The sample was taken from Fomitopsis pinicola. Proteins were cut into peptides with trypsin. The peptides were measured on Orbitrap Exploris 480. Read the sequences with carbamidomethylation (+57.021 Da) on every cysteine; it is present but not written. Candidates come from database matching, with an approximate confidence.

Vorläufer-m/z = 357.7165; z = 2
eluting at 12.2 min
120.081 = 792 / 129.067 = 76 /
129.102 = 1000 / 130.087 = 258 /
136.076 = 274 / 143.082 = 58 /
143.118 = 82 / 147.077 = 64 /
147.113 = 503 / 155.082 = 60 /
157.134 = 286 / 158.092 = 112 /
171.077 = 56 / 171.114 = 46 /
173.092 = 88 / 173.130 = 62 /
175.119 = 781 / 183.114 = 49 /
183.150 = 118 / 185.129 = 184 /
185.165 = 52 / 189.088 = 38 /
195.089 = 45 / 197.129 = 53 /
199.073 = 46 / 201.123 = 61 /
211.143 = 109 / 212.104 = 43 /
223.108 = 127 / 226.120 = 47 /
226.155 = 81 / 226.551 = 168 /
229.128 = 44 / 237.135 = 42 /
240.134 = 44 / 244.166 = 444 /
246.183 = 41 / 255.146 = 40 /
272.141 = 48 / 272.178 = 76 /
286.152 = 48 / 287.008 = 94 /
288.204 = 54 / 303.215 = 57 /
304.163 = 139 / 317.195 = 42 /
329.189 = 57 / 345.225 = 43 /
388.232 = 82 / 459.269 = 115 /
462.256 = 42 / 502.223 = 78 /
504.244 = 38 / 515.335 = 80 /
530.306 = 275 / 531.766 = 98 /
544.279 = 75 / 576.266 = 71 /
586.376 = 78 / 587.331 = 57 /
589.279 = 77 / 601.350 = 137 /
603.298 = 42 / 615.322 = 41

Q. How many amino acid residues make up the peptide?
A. It has 8 residues.

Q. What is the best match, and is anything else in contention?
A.
1. LAAAAAAR	very high

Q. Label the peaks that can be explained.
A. 175.119 y1, 317.195 y3, 388.232 y4, 459.269 y5, 530.306 y6, 601.350 y7, 185.129 b2, 158.092 y1-17, 229.128 y2-17, 157.134 a2

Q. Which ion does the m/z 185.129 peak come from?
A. The signal at m/z 185.129 corresponds to b2, namely the first 2 residues (LA), charge 1+.